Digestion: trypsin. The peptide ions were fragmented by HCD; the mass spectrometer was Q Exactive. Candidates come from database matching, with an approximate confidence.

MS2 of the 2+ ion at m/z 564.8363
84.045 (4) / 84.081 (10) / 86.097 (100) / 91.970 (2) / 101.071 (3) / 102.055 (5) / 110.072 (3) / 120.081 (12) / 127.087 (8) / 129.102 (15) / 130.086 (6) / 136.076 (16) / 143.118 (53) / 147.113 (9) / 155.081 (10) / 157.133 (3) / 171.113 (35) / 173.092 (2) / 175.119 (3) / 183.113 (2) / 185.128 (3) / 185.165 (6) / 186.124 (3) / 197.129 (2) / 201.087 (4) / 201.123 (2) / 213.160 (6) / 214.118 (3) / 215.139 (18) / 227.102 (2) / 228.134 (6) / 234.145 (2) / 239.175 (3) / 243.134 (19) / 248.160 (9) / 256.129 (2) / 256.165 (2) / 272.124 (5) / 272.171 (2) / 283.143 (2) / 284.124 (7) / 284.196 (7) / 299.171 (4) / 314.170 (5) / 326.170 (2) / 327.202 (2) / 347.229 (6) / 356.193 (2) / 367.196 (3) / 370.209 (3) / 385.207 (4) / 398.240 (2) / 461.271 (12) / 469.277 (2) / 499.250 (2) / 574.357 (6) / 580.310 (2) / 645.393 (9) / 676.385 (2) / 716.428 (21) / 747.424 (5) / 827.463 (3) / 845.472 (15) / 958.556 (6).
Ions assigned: {"147.113": "y1", "248.160": "y2", "347.229": "y3", "461.271": "y4", "574.357": "y5", "645.393": "y6", "716.428": "y7", "845.472": "y8", "958.556": "y9", "171.113": "b2", "284.196": "b3", "129.102": "y1-H2O", "130.086": "y1-NH3", "827.463": "y8-H2O", "143.118": "a2", "157.133": "internal AI-CO", "173.092": "internal EA-CO", "183.113": "internal VT-H2O", "185.128": "internal AI", "185.165": "internal VI-CO", "186.124": "internal NV-CO", "201.087": "internal EA", "201.123": "internal VT", "213.160": "internal VI", "214.118": "internal NV", "215.139": "internal IE-CO", "228.134": "internal IN", "243.134": "internal IE", "256.165": "internal AAI", "272.124": "internal EAA", "299.171": "internal AIN", "314.170": "internal IEA", "327.202": "internal INV", "370.209": "internal AAIN", "385.207": "internal IEAA", "398.240": "internal AINV", "84.045": "imm(E-H2O)", "84.081": "imm(K-NH3)", "86.097": "imm(L/I)", "102.055": "imm(E)"}
Match: AVIEAAINVTK
Match probability: 0.99
Other possibilities: none found
PTMs: none
Elemental formula: C50H89N13O16
Precursor mass error: +2.7 ppm
Matched intensity: 82%
Backbone bonds with an ion: 9 of 10
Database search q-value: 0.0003
Precursor neutral mass: 1127.658 Da